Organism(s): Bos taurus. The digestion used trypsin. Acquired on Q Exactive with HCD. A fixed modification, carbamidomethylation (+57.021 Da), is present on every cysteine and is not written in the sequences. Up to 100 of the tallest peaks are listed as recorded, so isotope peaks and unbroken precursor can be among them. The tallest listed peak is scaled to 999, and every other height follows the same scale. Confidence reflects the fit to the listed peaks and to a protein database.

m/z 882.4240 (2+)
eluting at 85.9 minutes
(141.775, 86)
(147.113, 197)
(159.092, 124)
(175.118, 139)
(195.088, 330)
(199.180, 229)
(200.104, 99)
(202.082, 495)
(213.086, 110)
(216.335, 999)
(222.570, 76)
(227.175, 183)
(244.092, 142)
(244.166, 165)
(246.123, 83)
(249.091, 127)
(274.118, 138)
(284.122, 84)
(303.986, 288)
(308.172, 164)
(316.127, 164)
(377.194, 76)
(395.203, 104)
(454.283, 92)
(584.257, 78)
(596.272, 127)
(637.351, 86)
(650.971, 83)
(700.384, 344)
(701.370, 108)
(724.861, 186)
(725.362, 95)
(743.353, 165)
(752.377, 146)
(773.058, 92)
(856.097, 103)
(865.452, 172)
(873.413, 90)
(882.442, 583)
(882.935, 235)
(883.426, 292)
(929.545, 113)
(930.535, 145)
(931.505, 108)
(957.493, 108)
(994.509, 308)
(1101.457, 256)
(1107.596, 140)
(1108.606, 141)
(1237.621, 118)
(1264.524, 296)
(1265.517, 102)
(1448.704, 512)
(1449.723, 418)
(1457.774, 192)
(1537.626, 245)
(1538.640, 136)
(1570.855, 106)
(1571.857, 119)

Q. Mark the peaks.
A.
147.113	y1 +K
637.351	y5
752.377	y6 +D
865.452	y7 +I
994.509	y8 +E
1107.596	y9 +I
1448.704	y12 +PDE
724.861	y12++
202.082	b2 +NS
316.127	b3 +N
873.413	p-H2O++
584.257	internal PDEIE
725.362	y12++ 13C
1108.606	y9 13C

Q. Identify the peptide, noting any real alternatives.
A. NSNPDEIEIDFETLK
Conf.: firm, 99%
Further peaks fit a co-eluting peptide: GHISSVLNAWPEDVIK [z=2] - b2 195.088, b3 308.172, b4 395.203, y6 700.384, y14 1570.855